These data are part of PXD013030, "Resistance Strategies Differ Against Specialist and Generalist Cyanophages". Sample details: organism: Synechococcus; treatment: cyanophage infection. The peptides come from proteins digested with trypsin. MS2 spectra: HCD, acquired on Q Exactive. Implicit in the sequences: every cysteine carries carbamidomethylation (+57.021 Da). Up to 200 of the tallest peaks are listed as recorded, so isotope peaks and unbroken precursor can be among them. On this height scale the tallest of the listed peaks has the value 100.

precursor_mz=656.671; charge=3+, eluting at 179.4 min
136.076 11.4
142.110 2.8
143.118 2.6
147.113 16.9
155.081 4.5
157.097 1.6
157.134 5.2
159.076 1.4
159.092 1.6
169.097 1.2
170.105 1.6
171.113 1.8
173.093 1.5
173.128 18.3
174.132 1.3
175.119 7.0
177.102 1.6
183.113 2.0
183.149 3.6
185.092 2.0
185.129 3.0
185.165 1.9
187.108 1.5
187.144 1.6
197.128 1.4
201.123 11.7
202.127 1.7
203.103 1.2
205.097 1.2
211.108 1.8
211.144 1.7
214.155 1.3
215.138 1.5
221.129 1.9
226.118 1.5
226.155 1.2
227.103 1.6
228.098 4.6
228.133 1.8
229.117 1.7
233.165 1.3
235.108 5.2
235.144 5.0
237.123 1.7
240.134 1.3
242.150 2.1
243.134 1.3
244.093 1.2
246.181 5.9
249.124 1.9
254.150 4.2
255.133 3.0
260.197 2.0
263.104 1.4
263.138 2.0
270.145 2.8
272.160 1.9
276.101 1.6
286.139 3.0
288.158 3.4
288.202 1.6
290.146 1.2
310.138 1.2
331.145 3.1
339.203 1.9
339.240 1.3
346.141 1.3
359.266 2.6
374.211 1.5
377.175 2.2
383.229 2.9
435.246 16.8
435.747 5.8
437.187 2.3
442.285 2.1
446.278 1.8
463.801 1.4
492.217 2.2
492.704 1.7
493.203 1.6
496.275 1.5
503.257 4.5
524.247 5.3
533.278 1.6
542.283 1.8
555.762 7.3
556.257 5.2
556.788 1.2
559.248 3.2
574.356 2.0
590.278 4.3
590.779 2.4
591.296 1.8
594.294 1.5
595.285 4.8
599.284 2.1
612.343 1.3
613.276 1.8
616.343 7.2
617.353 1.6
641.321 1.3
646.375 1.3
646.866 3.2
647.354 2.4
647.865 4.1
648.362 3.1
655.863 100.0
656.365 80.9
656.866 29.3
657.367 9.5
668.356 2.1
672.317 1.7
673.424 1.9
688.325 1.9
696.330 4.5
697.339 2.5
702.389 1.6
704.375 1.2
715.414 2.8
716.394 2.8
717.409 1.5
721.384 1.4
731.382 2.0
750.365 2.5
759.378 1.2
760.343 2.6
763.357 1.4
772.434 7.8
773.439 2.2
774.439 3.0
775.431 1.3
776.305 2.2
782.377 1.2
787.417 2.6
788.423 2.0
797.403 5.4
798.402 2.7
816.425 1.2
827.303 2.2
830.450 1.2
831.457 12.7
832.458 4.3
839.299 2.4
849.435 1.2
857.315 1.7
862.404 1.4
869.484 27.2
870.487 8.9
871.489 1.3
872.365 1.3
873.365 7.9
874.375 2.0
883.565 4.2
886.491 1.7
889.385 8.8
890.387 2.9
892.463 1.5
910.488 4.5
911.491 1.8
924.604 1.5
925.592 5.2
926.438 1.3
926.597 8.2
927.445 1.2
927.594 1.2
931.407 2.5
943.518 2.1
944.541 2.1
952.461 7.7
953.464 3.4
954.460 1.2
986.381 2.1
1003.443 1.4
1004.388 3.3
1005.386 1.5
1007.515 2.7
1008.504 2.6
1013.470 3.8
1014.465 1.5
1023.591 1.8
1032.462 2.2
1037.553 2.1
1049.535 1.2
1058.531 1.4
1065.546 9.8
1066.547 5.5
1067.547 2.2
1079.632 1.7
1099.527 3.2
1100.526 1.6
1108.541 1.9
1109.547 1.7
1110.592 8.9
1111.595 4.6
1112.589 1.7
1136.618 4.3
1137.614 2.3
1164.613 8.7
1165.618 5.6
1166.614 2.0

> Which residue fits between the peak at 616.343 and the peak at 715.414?
The gap amounts to 99.071; the matching residue is valine (V) at residue mass 99.068.

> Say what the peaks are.
175.12 y_1; 374.21 y_3; 503.26 y_4; 616.34 y_5; 715.41 y_6; 772.43 y_7; 869.48 y_8; 435.25 y_8++; 1079.63 y_10; 171.11 b_2; 331.15 b_3; 556.26 b_5; 613.28 b_6; 760.34 b_7; 889.39 b_8; 1099.53 b_10; 872.37 b_8-NH3; 143.12 a_2; 254.15 PGV internal; 496.28 PGVLE internal; 559.25 PQGFE internal; 435.75 y_8++ iso1; 773.44 y_7 iso1; 870.49 y_8 iso1; 871.49 y_8 iso2; 890.39 b_8 iso1; 1100.53 b_10 iso1

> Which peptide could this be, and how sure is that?
1. IGCPQGFEPLPGVLEQAR, 0.99

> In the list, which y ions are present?
y1, y3, y4, y5, y6, y7, y8 and y10.

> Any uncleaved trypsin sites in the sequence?
No missed cleavages.